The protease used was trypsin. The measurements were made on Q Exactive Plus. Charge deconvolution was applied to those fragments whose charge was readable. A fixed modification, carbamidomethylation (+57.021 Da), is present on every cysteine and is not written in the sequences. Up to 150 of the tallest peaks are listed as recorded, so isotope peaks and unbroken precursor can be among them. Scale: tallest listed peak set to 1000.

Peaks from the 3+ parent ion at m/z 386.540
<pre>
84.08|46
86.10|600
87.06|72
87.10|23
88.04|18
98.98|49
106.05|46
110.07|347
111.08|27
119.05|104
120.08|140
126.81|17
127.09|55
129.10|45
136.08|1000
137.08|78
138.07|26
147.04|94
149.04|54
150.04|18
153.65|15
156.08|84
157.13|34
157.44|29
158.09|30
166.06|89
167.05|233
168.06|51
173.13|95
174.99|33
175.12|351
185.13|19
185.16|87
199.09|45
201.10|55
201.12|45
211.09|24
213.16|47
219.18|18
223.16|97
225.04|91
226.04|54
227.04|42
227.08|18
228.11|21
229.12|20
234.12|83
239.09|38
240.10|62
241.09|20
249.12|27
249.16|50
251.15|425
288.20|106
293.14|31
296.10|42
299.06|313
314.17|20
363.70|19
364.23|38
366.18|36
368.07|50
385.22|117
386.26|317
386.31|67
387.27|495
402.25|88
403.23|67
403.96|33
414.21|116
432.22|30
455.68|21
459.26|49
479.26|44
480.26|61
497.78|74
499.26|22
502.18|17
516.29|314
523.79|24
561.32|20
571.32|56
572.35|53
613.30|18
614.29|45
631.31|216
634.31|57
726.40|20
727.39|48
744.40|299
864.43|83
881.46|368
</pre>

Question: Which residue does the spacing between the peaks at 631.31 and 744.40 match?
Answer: For a gap of 113.09, the match is leucine or isoleucine (L/I), with residue mass 113.08.

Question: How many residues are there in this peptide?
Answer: A total of 10 residues.

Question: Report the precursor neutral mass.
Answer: That works out to 1156.598 Da: (m/z − 1.00728) × 3.

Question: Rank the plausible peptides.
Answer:
* YLHLDGGNLR 99%

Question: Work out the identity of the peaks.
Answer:
mz,ion
136.08,Y immonium
86.10,L/I immonium
251.15,int LH
881.46,y8+
175.12,y1+
110.07,H immonium
516.29,y5+
744.40,y7+
631.31,y6+
414.21,b3+
288.20,y2+
223.16,int LH-CO
402.25,y3+
864.43,y8-NH3+
137.08,Y immonium 13C
497.78,y9++
87.06,N immonium
249.16,a2+
459.26,y4+
614.29,y6-NH3+
201.12,int LD-CO
479.26,int LHLD
364.23,int LHL
366.18,int HLD
158.09,y1-NH3+
432.22,y8-H2O++
111.08,H immonium 13C
87.10,L/I immonium 13C
499.26,y5-NH3+
229.12,int LD
726.40,y7-H2O+
363.70,y7-H2O++
613.30,y6-H2O+
88.04,D immonium